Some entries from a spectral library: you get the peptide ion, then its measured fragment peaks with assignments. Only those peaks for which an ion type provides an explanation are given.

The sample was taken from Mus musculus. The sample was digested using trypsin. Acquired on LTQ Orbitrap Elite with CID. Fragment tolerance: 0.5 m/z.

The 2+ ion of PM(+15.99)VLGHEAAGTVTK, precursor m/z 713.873
230.28 21 y2-H2O+
244.99 100 b2+
248.18 35 y2+
344.10 53 b3+
429.29 28 a4+
457.39 25 b4+
505.44 32 y5+
576.33 27 y6+
647.47 44 y7+
776.62 33 y8+
780.54 31 b7+
913.59 35 y9+
914.66 21 y9+ iso1
970.55 80 y10+
971.55 34 y10+ iso1
1065.68 22 y11-H2O+
1083.50 52 y11+
1182.82 49 y12+
Confidence: confident, 99%

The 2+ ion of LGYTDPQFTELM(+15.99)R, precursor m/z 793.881
304.27 7 y2-H2O+
334.27 7 b3+
407.31 11 a4+
417.26 15 b4-H2O+ or y3-H2O+
435.14 30 y3+ or b4+
522.28 9 a5+
532.40 21 b5-H2O+
533.36 8 b5-H2O+ iso1
550.25 35 b5+
564.42 30 y4+
647.43 10 b6+ or y5-H2O+
665.27 33 y5+
757.48 13 b7-H2O+
775.53 29 b7+
812.43 25 y6+
922.69 11 b8+
1037.52 100 y8+
1038.63 34 y8+ iso1
1152.72 12 y9+ or b10+
Confidence: confident, 99%

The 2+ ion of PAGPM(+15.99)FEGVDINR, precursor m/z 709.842
402.53 100 y3+
452.47 26 b5-H2O+
470.53 22 b5+
673.41 25 y6+
746.38 27 b7+
802.55 42 y7+
949.50 46 y8+
950.43 32 y8+ iso1
1096.59 25 y9+
1250.75 44 y11+
Confidence: confident, 99%

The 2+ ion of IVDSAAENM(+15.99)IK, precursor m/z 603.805
213.22 41 b2+
260.34 11 y2+
328.36 39 b3+
387.23 21 a4+
407.38 11 y3+
440.33 7 y8++
486.36 47 b5+
521.42 33 y4+
557.44 21 b6+
650.37 51 y5+
651.56 10 y5+ iso1
668.45 6 b7-H2O+
686.41 11 b7+
721.41 100 y6+
722.35 34 y6+ iso1
792.48 19 y7+
879.56 19 y8+
994.51 94 y9+
1093.76 7 y10+
Confidence: confident, 99%